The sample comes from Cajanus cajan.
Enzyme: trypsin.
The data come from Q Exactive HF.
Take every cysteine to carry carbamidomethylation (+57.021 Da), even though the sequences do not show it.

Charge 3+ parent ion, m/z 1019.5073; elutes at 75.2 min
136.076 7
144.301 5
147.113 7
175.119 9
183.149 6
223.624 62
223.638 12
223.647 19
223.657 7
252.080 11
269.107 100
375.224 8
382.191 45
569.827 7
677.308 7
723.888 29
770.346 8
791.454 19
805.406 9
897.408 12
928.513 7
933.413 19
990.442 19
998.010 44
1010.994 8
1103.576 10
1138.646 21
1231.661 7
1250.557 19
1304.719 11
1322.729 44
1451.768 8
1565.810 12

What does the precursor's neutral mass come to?
3055.500 Da, from (m/z − 1.00728) × 3.

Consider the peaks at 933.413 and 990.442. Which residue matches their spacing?
The gap comes to 57.029. The residue that fits is glycine (G), residue mass 57.021.

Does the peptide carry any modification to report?
No, there is none to report.

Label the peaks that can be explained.
269.11 b2; 382.19 b3; 1322.73 y12; 1138.65 y10; 933.41 b8; 990.44 b9; 791.45 y7; 1250.56 b11; 1565.81 y14; 1304.72 y12-H2O; 375.22 y3; 770.35 b7; 1451.77 y13; 136.08 immonium Y; 147.11 y1; 928.51 y8; 569.83 y10^2+

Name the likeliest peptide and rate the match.
MHLSATEYGPYLQNEPSPLHTTTIVEK [99%]

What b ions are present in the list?
b2, b3, b7, b8, b9 and b11.

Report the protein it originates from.
V-type proton ATPase subunit (KK1_008474, A0A151TQD0), residues 47 to 73.